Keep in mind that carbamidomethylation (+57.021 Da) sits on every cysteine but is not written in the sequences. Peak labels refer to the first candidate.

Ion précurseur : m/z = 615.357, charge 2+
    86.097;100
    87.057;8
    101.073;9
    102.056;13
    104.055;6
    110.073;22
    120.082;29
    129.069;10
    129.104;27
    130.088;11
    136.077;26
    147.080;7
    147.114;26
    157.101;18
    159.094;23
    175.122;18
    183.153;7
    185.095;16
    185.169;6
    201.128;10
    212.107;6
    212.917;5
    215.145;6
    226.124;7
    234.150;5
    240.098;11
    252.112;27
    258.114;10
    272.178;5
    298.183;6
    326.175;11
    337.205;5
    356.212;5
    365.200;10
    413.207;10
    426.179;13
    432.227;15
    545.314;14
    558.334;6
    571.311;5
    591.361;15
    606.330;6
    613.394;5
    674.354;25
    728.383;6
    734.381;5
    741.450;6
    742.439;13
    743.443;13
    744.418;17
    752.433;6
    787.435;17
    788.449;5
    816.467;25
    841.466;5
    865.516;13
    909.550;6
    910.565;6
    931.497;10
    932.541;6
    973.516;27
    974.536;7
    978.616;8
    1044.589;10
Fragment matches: y1 +K 147.114, y6 752.433, y7 +L 865.516, y8 +I 978.616, y9^2+ +H 558.334, b3 +GGH 252.112, b4 +I 365.200, b7 +LSY 728.383, b8 +L 841.466, y1-H2O 129.104, y1-NH3 130.088, a2 87.057, a4 337.205, immonium L/I 86.097, immonium E 102.056, immonium H 110.073, immonium Y 136.077
Peptide: GGHILSYLLEK (90%) / GGHIISYLIEK (10%)
The sequence fits with Ile and with Leu.
Molecular formula: C57H92N14O16
Calculated mass: 1228.6816 Da
Neutral mass: 1228.699 Da
Specificity: one end was not made by the enzyme

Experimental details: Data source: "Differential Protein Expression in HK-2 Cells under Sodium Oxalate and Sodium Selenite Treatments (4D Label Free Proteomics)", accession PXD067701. Organism: Homo sapiens. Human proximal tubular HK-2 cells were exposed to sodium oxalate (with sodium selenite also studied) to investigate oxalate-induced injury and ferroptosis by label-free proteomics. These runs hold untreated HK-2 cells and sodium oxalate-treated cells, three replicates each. Recorded for this sample: strain: HK-2; material: cells; treatment: sodium oxalate. Digestion: trypsin. The mass spectrometer used was Q Exactive, with HCD as the fragmentation method.